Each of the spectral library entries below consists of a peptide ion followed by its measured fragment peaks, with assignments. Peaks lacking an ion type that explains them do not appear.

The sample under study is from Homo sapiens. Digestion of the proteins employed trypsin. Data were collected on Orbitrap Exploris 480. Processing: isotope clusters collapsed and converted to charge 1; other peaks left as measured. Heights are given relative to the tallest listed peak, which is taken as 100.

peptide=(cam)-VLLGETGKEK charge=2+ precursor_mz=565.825
129.103: 49 a1
130.088: 2 y1-NH3
147.114: 3 y1
242.188: 62 a2
270.182: 34 b2
276.157: 1 y2
383.267: 5 b3
461.274: 2 y4
562.323: 5 y5
691.365: 4 y6
730.377: 2 y7-H2O
748.387: 43 y7
843.460: 4 y8-H2O
861.472: 100 y8
974.557: 25 y9
984.545: 3 b9
1130.642: 47 precursor
Probability correct: 85%

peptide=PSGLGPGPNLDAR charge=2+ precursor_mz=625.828
157.098: 7 a2
175.120: 6 y1
185.093: 9 b2
224.104: 8 b3-H2O
242.115: 21 b3
246.157: 28 y2
327.205: 23 a4
355.200: 12 b4
384.226: 10 a5
412.222: 7 b5
685.366: 9 y6
742.388: 9 y7
839.443: 70 y8
896.463: 84 y9
1005.505: 11 b11
1066.571: 19 y11
1153.602: 19 y12
1250.655: 100 precursor
Probability correct: 99%